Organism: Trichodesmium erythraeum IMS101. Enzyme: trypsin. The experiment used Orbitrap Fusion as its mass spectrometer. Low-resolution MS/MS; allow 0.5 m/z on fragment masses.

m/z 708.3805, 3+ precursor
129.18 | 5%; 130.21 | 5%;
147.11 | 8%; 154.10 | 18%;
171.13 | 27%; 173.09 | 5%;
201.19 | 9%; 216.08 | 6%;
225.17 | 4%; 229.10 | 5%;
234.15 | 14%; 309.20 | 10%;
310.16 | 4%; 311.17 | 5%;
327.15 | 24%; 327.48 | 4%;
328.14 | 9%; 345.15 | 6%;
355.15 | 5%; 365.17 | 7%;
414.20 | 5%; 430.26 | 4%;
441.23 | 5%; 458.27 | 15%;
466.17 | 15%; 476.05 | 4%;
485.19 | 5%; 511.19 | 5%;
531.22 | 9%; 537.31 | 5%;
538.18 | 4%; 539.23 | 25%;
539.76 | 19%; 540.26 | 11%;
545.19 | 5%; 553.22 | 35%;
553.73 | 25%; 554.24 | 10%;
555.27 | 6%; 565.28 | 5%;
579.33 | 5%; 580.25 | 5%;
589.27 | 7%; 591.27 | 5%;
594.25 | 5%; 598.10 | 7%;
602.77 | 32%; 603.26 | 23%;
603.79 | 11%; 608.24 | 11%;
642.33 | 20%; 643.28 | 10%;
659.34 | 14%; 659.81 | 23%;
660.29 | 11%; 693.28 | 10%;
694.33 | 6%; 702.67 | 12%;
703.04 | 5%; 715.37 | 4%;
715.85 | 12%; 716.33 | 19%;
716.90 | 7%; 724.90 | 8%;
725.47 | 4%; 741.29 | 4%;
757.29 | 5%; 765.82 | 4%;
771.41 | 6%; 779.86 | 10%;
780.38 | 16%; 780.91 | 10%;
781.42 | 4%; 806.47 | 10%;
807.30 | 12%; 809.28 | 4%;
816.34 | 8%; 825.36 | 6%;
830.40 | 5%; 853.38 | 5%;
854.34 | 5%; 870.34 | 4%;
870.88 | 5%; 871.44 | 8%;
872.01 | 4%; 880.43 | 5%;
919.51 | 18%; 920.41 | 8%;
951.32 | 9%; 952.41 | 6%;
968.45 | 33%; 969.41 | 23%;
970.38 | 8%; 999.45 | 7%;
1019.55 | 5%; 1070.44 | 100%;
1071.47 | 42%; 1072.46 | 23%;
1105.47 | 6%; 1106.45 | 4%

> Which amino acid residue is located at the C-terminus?
K, lysine.

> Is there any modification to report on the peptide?
No, nothing to report.

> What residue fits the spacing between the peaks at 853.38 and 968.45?
Gap: 115.07 | Match: aspartate (D) | Residue mass: 115.03

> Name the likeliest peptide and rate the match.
{"RSTLPSPNDHVILQVTMSK": "firm, 99%"}

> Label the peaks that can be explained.
147.11 (y1 +K), 234.15 (y2 +S), 365.17 (y3 +M), 466.17 (y4 +T), 565.28 (y5 +V), 693.28 (y6 +Q), 806.47 (y7 +L), 919.51 (y8 +I), 345.15 (b3 +RST), 173.09 (b3^2), 458.27 (b4 +L), 642.33 (b6 +PS), 853.38 (b8 +PN), 968.45 (b9 +D), 1105.47 (b10 +H), 553.22 (b10^2), 602.77 (b11^2 +V), 659.34 (b12^2 +I), 716.33 (b13^2 +L), 780.38 (b14^2 +Q), 327.15 (b3-H2O), 441.23 (b4-NH3), 537.31 (b5-H2O), 871.44 (b16-NH3^2 or b16-H2O^2), 702.67 (p-H2O^3), 643.28 (b6 isotope), 920.41 (y8 isotope), 969.41 (b9 isotope), 1106.45 (b10 isotope)